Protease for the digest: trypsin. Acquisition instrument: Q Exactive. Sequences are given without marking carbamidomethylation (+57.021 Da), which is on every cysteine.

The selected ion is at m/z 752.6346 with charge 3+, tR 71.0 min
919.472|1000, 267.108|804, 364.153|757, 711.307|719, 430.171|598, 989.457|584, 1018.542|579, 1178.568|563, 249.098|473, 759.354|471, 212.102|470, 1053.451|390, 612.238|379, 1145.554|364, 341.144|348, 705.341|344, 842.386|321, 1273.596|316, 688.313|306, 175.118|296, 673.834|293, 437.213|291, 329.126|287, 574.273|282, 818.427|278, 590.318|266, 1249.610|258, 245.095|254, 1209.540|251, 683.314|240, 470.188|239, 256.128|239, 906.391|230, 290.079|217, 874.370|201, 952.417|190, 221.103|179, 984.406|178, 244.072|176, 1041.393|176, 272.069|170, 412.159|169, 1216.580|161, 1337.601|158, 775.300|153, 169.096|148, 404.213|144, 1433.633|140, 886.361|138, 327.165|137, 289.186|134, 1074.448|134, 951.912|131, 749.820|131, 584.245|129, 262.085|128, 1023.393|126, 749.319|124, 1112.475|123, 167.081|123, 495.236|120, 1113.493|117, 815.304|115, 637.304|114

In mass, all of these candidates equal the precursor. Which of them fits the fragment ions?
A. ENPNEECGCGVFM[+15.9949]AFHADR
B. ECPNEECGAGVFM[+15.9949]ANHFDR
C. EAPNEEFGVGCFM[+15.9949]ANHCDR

Pick B, ECPNEECGAGVFM[+15.9949]ANHFDR. The matched b and y ions number 3 for A, 12 for B and 3 for C.

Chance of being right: 99%
Peak labels: 989.457 y8-CH4SO+; 759.354 y6+; 1053.451 y8+; 842.386 y7-CH4SO+; 1273.596 y12-CH4SO+; 688.313 y5+; 175.118 y1+; 437.213 y3+; 574.273 y4+; 1209.540 y10+; 906.391 y7+; 290.079 b2+; 1041.393 b18++; 272.069 b2-H2O+; 1216.580 y11-CH4SO+; 1337.601 y12+; 1433.633 y13-CH4SO+; 749.820 y13++ 13C; 262.085 a2+; 749.319 y13++
Further peaks fit a co-eluting peptide: TGPACVTLDSVDAAK (2+, m/z 752.87): 256.128 b3+; 289.186 y3+; 327.165 b4+; 404.213 y4+; 705.341 y7+; 818.427 y8+; 919.472 y9+; 1018.542 y10+; 1178.568 y11+; 1249.610 y12+